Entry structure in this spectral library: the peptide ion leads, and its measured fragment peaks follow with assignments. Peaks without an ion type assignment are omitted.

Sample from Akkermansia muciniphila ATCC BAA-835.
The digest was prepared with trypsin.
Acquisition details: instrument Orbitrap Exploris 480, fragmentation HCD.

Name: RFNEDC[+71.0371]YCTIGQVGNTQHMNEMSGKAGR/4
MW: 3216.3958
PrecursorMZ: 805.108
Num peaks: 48
101.071 4 imm(Q)
136.076 33 imm(Y)
186.087 8 int GQ
232.140 3 y2
299.171 3 int IGQ
303.178 5 y3
418.671 3 b6^2+
488.295 4 y5
500.199 4 b7^2+
547.261 4 b4
551.708 14 b8^2+
572.935 4 y16^3+
575.326 8 y6
593.225 8 b9-H2O^2+
602.230 9 b9^2+
609.280 7 y11^2+
634.629 5 y18^3+
649.768 6 b10-H2O^2+
662.290 17 b5
706.366 7 y7
723.831 5 y13^2+
780.854 7 y14^2+
800.360 3 y15-H2O^2+
800.853 13 b13^2+
809.365 69 y15^2+
835.411 4 y8
836.335 25 b6
850.388 5 y16-NH3^2+
858.900 38 y16^2+
913.928 4 y17-H2O^2+
914.419 17 y17-NH3^2+
922.929 12 y17^2+
942.439 4 y18-H2O^2+
942.928 22 y18-NH3^2+
949.453 9 y9
951.440 100 y18^2+
999.403 18 b7
1007.983 16 y19^2+
1058.510 11 y20^2+
1080.492 9 y10
1102.408 15 b8
1110.018 10 y21^2+
1185.447 18 b9-H2O
1203.457 27 b9
1217.554 9 y11
1316.541 6 b10
1373.564 5 b11
1501.626 3 b12
Assignment confidence: high

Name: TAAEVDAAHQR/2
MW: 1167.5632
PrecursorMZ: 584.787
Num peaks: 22
110.071 100 imm(H)
112.087 9 imm(R-NH3)
145.097 28 a2
155.081 11 b2-H2O
173.092 39 b2
175.119 40 y1
201.087 14 int AE
244.129 19 b3
303.178 5 y2
345.176 6 a4
373.172 18 b4
398.707 7 y7^2+
440.237 12 y3
498.747 27 y9^2+
511.273 14 y4
534.262 8 y10^2+
575.785 11 precursor-H2O^2+
582.311 33 y5
697.337 59 y6
796.407 47 y7
925.449 32 y8
996.487 36 y9
Assignment confidence: very high